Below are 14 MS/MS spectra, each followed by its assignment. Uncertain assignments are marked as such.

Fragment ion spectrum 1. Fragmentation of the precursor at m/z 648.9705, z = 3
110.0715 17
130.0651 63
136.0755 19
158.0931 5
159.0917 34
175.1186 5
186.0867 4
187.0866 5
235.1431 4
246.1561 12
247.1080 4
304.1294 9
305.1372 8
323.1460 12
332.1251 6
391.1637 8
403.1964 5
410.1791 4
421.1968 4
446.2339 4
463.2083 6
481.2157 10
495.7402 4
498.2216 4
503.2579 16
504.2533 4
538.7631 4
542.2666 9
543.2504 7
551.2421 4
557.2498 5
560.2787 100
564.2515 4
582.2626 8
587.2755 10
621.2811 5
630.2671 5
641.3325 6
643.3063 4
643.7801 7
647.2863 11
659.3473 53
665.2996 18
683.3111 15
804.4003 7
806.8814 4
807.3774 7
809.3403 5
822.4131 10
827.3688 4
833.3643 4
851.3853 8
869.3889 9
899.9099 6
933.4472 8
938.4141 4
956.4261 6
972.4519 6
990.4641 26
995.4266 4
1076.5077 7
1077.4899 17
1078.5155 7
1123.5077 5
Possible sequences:
- NAHSATTWS(-h2o)GQYVGGAEAR (likely, 80%)
Matched peaks:
mz,ion
110.0715,imm H
136.0755,imm Y
158.0931,a2
159.0917,imm W
175.1186,y1
186.0867,b2
246.1561,y2
305.1372,b3-H2O
323.1460,b3
403.1964,y8-NH3 2+
410.1791,b4
446.2339,y4
463.2083,b5-H2O
481.2157,b5
495.7402,y10-NH3 2+
498.2216,b10 2+
503.2579,y5
504.2533,y10 2+
538.7631,y11 2+
542.2666,y6-H2O
543.2504,y6-NH3
560.2787,y6
564.2515,b6-H2O
582.2626,b6
587.2755,y17 3+
641.3325,y7-H2O
643.7801,b12 2+
659.3473,y7
665.2996,b7-H2O
683.3111,b7
804.4003,y8-H2O
822.4131,y8
851.3853,b8-H2O
869.3889,b8
933.4472,y9-NH3
938.4141,b9
990.4641,y10-NH3
995.4266,b10
1076.5077,y11

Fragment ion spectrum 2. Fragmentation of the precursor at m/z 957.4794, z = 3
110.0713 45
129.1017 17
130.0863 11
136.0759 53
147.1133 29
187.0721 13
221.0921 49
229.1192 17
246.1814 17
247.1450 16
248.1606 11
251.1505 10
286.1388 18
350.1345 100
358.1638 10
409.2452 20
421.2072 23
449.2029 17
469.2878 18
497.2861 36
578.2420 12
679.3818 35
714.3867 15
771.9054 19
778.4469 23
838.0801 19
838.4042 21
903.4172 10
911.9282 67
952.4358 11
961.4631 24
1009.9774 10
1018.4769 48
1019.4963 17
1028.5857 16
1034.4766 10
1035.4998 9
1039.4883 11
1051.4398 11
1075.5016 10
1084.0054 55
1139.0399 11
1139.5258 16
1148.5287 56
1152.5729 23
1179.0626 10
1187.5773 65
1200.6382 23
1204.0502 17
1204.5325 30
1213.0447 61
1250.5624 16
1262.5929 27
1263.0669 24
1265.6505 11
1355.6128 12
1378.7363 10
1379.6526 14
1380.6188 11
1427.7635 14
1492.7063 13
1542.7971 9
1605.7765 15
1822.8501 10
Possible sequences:
- FVIHPESNN(deam)LIIIETDHNAYTEATK (possible, 45%)
- FVIHPESN(deam)NLIIIETDHNAYTEATK (possible, 40%)
The fragments leave the site open.
From protein: Splicing factor 3B subunit 3 (SF3B3, Q15393)
Matched peaks for the leading candidate:
mz,ion
110.0713,imm H
129.1017,y1-H2O
130.0863,y1-NH3
136.0759,imm Y
147.1133,y1
247.1450,b2
248.1606,y2
497.2861,b4
1034.4766,y9
1039.4883,b9
1139.0399,y20 2+
1152.5729,b10
1179.0626,y21-NH3 2+
1187.5773,y21 2+
1250.5624,y11
1265.6505,b11
1378.7363,b12
1492.7063,y13
1605.7765,y14

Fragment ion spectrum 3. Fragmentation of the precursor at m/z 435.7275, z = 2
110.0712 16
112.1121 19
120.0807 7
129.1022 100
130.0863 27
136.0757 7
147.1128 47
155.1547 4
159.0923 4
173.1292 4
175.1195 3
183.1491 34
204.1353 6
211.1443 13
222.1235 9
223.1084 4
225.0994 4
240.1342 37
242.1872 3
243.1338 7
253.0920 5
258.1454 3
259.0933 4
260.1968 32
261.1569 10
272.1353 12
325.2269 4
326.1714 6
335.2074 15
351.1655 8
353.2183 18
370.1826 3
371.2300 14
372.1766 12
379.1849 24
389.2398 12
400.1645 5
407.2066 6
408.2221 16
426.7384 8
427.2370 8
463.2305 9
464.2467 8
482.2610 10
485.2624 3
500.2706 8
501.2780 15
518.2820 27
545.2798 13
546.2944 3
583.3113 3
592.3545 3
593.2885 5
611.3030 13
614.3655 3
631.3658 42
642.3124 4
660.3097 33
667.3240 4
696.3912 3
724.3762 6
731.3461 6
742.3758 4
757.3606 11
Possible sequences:
- (+26)-LADHFGGK (likely, 80%)
Matched peaks:
mz,ion
110.0712,imm H
112.1121,a1
120.0807,imm F
129.1022,y1-H2O
130.0863,y1-NH3
147.1128,y1
183.1491,a2
204.1353,y2
211.1443,b2
261.1569,y3
326.1714,b3
400.1645,int(DHF)
408.2221,y4
463.2305,b4
545.2798,y5
660.3097,y6
667.3240,b6
731.3461,y7

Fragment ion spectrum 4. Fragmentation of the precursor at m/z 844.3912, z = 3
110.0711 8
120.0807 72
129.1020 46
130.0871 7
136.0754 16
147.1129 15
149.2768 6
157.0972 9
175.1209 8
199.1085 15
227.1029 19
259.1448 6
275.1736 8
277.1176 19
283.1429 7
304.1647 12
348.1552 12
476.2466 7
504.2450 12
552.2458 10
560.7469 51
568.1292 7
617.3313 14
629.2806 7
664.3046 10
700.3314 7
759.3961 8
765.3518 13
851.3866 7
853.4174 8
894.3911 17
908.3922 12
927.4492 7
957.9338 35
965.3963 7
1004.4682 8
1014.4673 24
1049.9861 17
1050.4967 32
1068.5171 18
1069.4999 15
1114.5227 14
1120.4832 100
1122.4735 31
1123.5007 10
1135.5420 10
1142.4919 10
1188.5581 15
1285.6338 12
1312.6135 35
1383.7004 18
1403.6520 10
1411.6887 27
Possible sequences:
- GVFEAIVDQSPFVPEETMEEQK and a sodium ion in place of a proton (+21.982 Da), position not fixed by the fragments (probable, 90%)
From protein: Ribosomal RNA processing protein 1 homolog B (RRP1B, Q14684)
Matched peaks:
mz,ion
120.0807,imm F
129.1020,a2
130.0871,y1-NH3
147.1129,y1
157.0972,b2
199.1085,int(PE-CO)
227.1029,int(PE)
275.1736,y2
277.1176,int(FE)
304.1647,b3
348.1552,int(FEA)
504.2450,b5
560.7469,y9 2+
617.3313,b6
664.3046,y5
765.3518,y6
853.4174,b8
894.3911,y7
908.3922,y15 2+
957.9338,y16 2+
1014.4673,y17 2+
1049.9861,y18 2+
1050.4967,b10-H2O
1068.5171,b10
1114.5227,y19 2+
1120.4832,y9
1312.6135,b12
1383.7004,a13
1411.6887,b13

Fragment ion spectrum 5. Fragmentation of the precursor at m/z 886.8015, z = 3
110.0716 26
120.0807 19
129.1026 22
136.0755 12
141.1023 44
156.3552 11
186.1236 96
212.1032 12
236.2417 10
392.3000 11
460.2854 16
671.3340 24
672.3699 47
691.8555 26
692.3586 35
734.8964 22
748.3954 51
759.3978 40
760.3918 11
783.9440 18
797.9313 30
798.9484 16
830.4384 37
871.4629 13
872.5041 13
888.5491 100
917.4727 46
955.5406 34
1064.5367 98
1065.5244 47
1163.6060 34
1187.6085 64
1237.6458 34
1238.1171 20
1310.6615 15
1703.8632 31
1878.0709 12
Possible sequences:
- (cam)-KVTSVVFHPSQDLVFSASPDATIR (possible, 40%)
- K(cam)VTSVVFHPSQDLVFSASPDATIR (unlikely, 30%)
The fragments leave the site open.
Matched peaks for the leading candidate:
mz,ion
110.0716,imm H
120.0807,imm F
186.1236,b1
460.2854,y4
672.3699,y6
691.8555,b12 2+
692.3586,b12 2+ 13C
748.3954,b13 2+
759.3978,y7
760.3918,y14 2+
797.9313,b14 2+
830.4384,y8
871.4629,b15 2+
917.4727,y9
955.5406,b8
1064.5367,y10
1163.6060,y11
1187.6085,y22 2+
1703.8632,y16

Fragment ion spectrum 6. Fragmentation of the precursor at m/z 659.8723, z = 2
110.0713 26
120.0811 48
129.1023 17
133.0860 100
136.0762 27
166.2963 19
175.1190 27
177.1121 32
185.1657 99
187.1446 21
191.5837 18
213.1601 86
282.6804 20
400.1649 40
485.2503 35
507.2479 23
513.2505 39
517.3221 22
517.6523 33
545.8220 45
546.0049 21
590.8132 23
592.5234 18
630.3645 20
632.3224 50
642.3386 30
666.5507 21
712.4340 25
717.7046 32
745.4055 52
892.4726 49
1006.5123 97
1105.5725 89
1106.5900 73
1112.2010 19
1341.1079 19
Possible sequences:
- LVVNFLFYFR as its M+1 isotope (confident, 99%)
PTMs: none
From protein: Pleckstrin homology domain-containing family J member 1 (PLEKHJ1, Q9NW61)
Matched peaks:
mz,ion
120.0811,imm F
136.0762,imm Y
175.1190,y1
185.1657,a2
213.1601,b2
485.2503,y3
632.3224,y4
745.4055,y5
892.4726,y6
1006.5123,y7
1105.5725,y8

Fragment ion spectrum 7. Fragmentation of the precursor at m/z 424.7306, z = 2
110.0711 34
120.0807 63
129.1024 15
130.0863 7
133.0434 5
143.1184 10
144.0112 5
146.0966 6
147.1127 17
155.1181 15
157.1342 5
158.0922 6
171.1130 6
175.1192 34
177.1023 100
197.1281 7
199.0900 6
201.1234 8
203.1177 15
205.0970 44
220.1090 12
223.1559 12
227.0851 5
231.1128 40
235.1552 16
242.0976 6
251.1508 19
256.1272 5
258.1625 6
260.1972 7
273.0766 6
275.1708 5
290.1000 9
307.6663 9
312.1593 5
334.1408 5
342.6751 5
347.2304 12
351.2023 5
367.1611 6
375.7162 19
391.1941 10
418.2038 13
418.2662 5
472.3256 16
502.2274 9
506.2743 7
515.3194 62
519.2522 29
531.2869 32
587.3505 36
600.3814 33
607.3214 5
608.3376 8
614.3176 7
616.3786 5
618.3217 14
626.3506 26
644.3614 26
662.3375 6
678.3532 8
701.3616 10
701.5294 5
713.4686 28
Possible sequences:
- GFEPASLK (confident, 99%)
PTMs: none
From protein: Myosin-9 (MYH9, P35579)
Matched peaks:
mz,ion
120.0807,imm F
129.1024,y1-H2O
130.0863,y1-NH3
147.1127,y1
177.1023,a2
201.1234,y4-NH3 2+
205.0970,b2
256.1272,int(PAS)
258.1625,y5 2+
260.1972,y2
334.1408,b3
347.2304,y3
418.2662,y4
502.2274,b5
515.3194,y5
626.3506,y6-H2O
644.3614,y6

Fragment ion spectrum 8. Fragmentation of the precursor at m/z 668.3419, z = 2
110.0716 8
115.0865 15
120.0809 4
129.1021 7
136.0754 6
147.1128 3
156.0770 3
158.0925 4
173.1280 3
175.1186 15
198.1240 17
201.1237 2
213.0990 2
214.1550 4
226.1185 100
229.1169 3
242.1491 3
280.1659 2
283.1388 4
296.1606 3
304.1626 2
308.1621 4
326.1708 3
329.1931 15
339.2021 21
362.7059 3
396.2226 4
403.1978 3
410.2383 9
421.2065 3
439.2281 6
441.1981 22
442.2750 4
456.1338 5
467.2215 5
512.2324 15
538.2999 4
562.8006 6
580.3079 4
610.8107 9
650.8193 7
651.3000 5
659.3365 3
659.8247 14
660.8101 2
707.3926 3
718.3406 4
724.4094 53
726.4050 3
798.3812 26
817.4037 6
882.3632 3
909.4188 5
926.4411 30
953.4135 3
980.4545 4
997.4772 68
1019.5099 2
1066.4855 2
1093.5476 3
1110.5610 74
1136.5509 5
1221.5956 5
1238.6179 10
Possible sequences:
- PQIAQMSLYER (confident, 99%)
PTMs: none
From protein: Polyhomeotic-like protein 1 (PHC1, P78364)
Matched peaks:
mz,ion
136.0754,imm Y
158.0925,y1-NH3
173.1280,int(SL-CO)
175.1186,y1
198.1240,a2
201.1237,int(SL)
214.1550,int(QI-CO)
226.1185,b2
242.1491,int(QI)
304.1626,y2
339.2021,b3
410.2383,b4
467.2215,y3
538.2999,b5
580.3079,y4
610.8107,y10-H2O 2+
659.3365,prec-H2O 2+
659.8247,prec-NH3 2+
798.3812,y6
909.4188,y7-NH3
926.4411,y7
980.4545,y8-NH3
997.4772,y8
1110.5610,y9
1221.5956,y10-NH3
1238.6179,y10

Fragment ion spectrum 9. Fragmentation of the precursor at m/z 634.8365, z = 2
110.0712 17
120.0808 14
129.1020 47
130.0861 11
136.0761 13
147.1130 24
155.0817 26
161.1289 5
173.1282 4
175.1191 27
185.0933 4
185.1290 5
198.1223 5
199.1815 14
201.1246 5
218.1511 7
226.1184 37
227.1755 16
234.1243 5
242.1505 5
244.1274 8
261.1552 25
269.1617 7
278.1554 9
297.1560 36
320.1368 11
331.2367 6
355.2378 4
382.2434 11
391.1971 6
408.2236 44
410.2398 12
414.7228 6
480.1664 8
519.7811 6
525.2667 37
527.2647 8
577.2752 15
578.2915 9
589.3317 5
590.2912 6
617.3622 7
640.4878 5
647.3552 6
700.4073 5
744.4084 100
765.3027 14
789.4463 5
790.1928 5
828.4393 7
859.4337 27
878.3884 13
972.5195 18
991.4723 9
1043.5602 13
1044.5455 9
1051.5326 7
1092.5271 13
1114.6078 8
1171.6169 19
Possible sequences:
- PGAALDPGC(cam)VLAK (confident, 99%)
PTMs: carbamidomethylation on C9
From protein: Acetyl-CoA carboxylase 1 (ACACA, Q13085)
Matched peaks:
mz,ion
129.1020,y1-H2O
130.0861,y1-NH3
147.1130,y1
155.0817,b2
185.1290,int(AL)
198.1223,a3
201.1246,y2-NH3
218.1511,y2
226.1184,b3
269.1617,a4
297.1560,b4
331.2367,y3
382.2434,a5
410.2398,b5
525.2667,b6
527.2647,int(PGC(cam)VL)
647.3552,y6
744.4084,y7
859.4337,y8
972.5195,y9
1043.5602,y10
1051.5326,b11
1171.6169,y12

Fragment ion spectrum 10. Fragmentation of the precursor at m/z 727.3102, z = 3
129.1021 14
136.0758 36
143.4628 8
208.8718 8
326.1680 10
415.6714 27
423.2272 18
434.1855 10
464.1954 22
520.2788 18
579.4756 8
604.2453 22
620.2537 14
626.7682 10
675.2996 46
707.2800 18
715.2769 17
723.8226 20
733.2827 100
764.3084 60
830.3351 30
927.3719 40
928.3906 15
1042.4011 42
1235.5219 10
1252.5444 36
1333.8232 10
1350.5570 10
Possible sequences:
- KNDMDEPPPLDYGSGEDDGK as its M+1 isotope (confident, 99%)
PTMs: none
From protein: Chromodomain-helicase-DNA-binding protein 3 (CHD3, Q12873)
Matched peaks:
mz,ion
129.1021,y1-H2O
136.0758,imm Y
415.6714,b7 2+
423.2272,int(PPLD)
434.1855,y4
464.1954,b8 2+
520.2788,int(PPPLD)
604.2453,b5
620.2537,y6
626.7682,b11 2+
675.2996,y13 2+
707.2800,y7
715.2769,b6-H2O
723.8226,y14 2+
733.2827,b6
764.3084,y8
830.3351,b7
927.3719,b8
1042.4011,y10
1235.5219,b11-NH3
1252.5444,b11

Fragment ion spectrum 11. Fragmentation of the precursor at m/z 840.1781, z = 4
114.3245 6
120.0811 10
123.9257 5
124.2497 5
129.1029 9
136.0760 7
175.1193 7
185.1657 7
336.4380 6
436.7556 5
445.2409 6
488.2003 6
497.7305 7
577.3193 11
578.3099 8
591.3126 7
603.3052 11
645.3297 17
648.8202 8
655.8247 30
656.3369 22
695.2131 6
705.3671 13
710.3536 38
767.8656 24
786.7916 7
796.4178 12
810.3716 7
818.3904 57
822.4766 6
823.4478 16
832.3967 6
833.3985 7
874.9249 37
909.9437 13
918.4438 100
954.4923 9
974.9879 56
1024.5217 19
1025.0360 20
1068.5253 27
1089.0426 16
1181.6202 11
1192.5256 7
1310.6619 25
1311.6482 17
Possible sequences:
- LSAMHGLIMGGLEVISITDNTPIPHN(deam)GC(cam)RPR (probable, 85%)
PTMs: deamidation on N26 and carbamidomethylation on C28
From protein: Small ribosomal subunit protein uS11m (MRPS11, P82912)
Matched peaks:
mz,ion
175.1193,y1
497.7305,y8 2+
591.3126,b12 2+
645.3297,y5
705.3671,b14 2+
767.8656,y13 2+
796.4178,b16-H2O 2+
818.3904,y14 2+
823.4478,b8
874.9249,y15 2+
909.9437,y16-NH3 2+
918.4438,y16 2+
954.4923,b9
974.9879,y17 2+
1024.5217,y18 2+
1068.5253,b11
1089.0426,y19 2+
1181.6202,b12
1310.6619,b13

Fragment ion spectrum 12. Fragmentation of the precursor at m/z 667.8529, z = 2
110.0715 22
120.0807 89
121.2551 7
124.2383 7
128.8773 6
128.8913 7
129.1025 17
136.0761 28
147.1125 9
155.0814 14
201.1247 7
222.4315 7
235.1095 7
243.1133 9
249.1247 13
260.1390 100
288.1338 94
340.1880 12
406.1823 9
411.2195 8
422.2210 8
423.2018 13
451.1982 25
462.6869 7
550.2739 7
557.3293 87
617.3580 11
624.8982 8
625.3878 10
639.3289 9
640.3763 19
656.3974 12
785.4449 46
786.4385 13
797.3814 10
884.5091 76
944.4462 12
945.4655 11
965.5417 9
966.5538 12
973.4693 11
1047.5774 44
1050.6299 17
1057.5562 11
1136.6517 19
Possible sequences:
- (+26)-NFYVEVPELAK (likely, 80%)
Matched peaks:
mz,ion
120.0807,imm F
129.1025,y1-H2O
136.0761,imm Y
147.1125,y1
201.1247,y2-NH3
260.1390,a2
288.1338,b2
340.1880,int(PEL)
423.2018,a3
451.1982,b3
550.2739,b4
557.3293,y5
656.3974,y6
785.4449,y7
884.5091,y8
1047.5774,y9

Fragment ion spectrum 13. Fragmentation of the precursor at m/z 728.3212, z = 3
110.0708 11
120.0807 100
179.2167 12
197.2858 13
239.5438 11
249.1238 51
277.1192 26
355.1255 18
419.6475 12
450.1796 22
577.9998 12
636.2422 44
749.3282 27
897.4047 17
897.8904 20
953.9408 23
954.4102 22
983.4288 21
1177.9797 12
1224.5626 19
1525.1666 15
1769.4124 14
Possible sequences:
- FELDAMDHLQSFIADC(cam)DR (probable, 90%)
PTMs: carbamidomethylation on C16
From protein: Putative RNA-binding protein Luc7-like 2 (LUC7L2, Q9Y383)
Matched peaks:
mz,ion
110.0708,imm H
120.0807,imm F
249.1238,a2
277.1192,b2
450.1796,y3
636.2422,y5
749.3282,y6
983.4288,y8
1224.5626,y10

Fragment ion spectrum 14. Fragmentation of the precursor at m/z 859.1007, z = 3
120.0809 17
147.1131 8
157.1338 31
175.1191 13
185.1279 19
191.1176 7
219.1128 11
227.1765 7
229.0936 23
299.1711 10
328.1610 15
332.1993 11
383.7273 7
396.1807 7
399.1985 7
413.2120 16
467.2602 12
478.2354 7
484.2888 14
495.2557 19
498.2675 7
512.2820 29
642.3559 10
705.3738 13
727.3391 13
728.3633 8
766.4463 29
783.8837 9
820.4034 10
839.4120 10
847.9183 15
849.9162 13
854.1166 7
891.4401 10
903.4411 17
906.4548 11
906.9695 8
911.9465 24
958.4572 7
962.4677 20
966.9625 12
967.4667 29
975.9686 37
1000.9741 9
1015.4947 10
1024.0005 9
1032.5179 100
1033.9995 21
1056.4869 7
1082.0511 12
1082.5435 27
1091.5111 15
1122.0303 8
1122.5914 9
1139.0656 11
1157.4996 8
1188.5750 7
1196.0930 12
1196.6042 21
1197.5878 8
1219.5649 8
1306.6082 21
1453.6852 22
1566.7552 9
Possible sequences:
- ALNNVLQQQLFSQEAADEIC(cam)KR (confident, 99%)
PTMs: carbamidomethylation on C20
From protein: Josephin-2 (JOSD2, Q8TAC2)
Matched peaks:
mz,ion
120.0809,imm F
157.1338,a2
175.1191,y1
185.1279,b2
229.0936,int(NN)
299.1711,b3
328.1610,int(NNV)
396.1807,b4-NH3
413.2120,b4
484.2888,a5
495.2557,b5-NH3
498.2675,int(LQQQ)
512.2820,b5
705.3738,y5
727.3391,y12 2+
783.8837,y13 2+
820.4034,y6
839.4120,y14-NH3 2+
847.9183,y14 2+
891.4401,y7
903.4411,y15-NH3 2+
911.9465,y15 2+
962.4677,y8
966.9625,y16-H2O 2+
967.4667,y16-NH3 2+
975.9686,y16 2+
1024.0005,y17-NH3 2+
1032.5179,y17 2+
1082.0511,y18 2+
1082.5435,y18 2+ 13C
1091.5111,y9
1139.0656,y19 2+
1196.0930,y20 2+
1196.6042,y20 2+ 13C
1219.5649,y10
1306.6082,y11
1453.6852,y12
1566.7552,y13

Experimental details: The biological material was derived from Homo sapiens. The study asks how the deubiquitinase JOSD2 promotes non-small cell lung cancer growth, and it identifies LKB1 as a substrate whose kinase activity JOSD2 suppresses. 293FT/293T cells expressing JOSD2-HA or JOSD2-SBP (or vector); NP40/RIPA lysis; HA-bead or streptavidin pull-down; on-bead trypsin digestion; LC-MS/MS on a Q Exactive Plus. Conditions of this sample: material: cell lysate affinity pull-down. Digest: trypsin. Recorded with HCD fragmentation (instrument: Q Exactive Plus).